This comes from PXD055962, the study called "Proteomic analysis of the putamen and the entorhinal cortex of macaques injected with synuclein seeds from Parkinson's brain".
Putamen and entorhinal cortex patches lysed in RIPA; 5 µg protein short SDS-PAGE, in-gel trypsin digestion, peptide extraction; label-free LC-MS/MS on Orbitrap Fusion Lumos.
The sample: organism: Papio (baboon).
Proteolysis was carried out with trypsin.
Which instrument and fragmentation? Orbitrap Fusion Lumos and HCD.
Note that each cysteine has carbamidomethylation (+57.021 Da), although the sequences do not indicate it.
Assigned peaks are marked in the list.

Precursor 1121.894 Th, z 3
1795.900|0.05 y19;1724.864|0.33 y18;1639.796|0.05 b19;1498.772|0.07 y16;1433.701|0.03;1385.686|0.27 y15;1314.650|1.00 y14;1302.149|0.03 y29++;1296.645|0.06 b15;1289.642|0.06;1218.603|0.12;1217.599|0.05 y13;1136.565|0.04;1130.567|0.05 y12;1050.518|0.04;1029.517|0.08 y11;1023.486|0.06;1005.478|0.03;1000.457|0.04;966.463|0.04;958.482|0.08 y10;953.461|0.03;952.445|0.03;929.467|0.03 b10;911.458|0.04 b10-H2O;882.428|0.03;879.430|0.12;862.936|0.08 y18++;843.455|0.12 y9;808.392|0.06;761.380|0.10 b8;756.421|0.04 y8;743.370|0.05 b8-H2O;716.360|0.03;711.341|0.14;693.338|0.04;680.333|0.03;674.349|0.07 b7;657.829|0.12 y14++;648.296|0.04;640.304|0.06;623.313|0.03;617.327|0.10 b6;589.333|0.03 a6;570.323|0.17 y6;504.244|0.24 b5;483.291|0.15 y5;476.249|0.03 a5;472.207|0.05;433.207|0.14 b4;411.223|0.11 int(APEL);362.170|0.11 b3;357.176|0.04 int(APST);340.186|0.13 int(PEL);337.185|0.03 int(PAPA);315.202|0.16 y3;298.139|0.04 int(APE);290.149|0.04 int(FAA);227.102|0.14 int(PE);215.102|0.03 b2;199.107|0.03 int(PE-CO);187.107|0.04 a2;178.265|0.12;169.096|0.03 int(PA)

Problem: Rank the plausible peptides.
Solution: DVFAALGSPAPAAGASGQAPELAPSTADSSVSPAPAK (99%)

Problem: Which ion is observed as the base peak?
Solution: For m/z 1314.650, the assignment is y14: the last 14 residues (PSTADSSVSPAPAK), charge 1+.

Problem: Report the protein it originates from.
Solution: Neural cell adhesion molecule 1 (NCAM1, A0A2I3NI70, Papio anubis), residues 1110 to 1146.

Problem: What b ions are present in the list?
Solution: b2, b3, b4, b5, b6, b7, b8, b10, b15 and b19.